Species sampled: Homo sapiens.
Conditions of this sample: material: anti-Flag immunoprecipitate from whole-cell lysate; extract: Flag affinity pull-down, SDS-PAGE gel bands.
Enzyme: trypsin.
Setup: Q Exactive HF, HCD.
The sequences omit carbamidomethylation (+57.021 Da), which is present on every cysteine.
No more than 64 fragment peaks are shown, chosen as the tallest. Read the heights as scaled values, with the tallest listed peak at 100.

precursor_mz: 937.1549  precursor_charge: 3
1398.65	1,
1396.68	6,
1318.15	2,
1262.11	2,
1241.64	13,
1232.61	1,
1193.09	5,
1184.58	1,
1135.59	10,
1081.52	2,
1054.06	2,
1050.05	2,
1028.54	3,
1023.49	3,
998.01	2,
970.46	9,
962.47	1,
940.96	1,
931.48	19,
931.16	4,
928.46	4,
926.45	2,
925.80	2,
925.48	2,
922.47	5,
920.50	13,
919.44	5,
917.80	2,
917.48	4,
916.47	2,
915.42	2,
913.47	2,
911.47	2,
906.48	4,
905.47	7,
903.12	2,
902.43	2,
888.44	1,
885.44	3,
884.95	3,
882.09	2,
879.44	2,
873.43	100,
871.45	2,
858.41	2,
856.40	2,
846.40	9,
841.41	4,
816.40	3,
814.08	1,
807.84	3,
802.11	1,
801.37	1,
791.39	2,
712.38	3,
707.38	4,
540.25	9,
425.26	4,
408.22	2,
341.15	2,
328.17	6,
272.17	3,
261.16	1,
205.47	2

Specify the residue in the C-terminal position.
Arginine (R)

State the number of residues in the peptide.
24 residues in total.

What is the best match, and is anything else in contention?
NGRPDYIIVTQRPLTDEEGTEHLR - very strong

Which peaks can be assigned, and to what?
ion	m/z
parent-NH3+++	931.48
y21++	1241.64
b16++	920.50
y19++	1135.59
y8	970.46
b5	540.25
y12	1396.68
b3	328.17
b21++	1193.09
b12++	707.38
y3	425.26
y7	841.41
y6	712.38
b9	1028.54
b7	816.40
y18++	1054.06
b8-H2O	911.47
b23++	1318.15
y21-H2O++	1232.61
b21-NH3++	1184.58
y16++	940.96

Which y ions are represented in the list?
y3, y6, y7, y8, y12, y16, y18, y19 and y21.

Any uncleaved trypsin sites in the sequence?
Zero.

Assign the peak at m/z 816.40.
That's b7 at m/z 816.40, in other words the first 7 residues (NGRPDYI), charge 1+.